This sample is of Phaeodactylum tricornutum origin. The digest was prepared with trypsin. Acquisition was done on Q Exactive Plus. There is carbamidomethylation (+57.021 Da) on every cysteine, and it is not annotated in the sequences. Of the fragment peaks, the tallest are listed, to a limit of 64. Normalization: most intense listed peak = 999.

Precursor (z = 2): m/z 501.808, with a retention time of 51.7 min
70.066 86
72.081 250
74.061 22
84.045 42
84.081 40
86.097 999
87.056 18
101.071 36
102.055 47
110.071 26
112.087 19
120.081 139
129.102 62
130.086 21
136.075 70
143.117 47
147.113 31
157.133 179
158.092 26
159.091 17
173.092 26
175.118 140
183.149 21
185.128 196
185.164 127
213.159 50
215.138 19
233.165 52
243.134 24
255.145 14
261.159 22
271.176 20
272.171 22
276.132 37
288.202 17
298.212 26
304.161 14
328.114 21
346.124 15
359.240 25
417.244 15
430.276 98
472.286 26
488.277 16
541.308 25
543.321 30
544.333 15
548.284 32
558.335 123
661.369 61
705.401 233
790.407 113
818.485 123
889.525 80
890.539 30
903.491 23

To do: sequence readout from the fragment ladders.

Precursor: m/z 501.808; charge: 2+; neutral mass: 1001.601 Da.

y series read C-terminus first; origin at water plus a proton (19.018):
y1 175.118: +156.100 = R
y2 288.202: +113.084 = L/I
y3 359.240: +71.038 = A
y4 430.276: +71.036 = A
y5 558.335: +128.059 = Q
y6 705.401: +147.066 = F
y7 818.485: +113.084 = L/I
y8 889.525: +71.040 = A
Between the last y ion and the whole peptide (MH+): 113.08 = L/I

Starting from a proton (1.007), the b series reads from the N-terminus:
b2 185.128: +184.121 = perhaps A + L/I (order unknown)
b3 298.212: +113.084 = L/I

Record: peptide IAIFQAALR, matched; mass 1001.602 Da, calculated. Telling L from I takes more than these masses.

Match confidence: 0.99
Labelled peaks:
86.097  Imm-L/I
705.401  y6
185.128  b2
157.133  a2
175.118  y1
120.081  Imm-F
558.335  y5
818.485  y7
430.276  y4
889.525  y8
233.165  int IF-CO
84.045  Imm-Q-NH3
276.132  int FQ
101.071  Imm-Q
298.212  b3
158.092  y1-NH3
359.240  y3
541.308  y5-NH3
261.159  int IF
271.176  y2-NH3
112.087  Imm-R-NH3
288.202  y2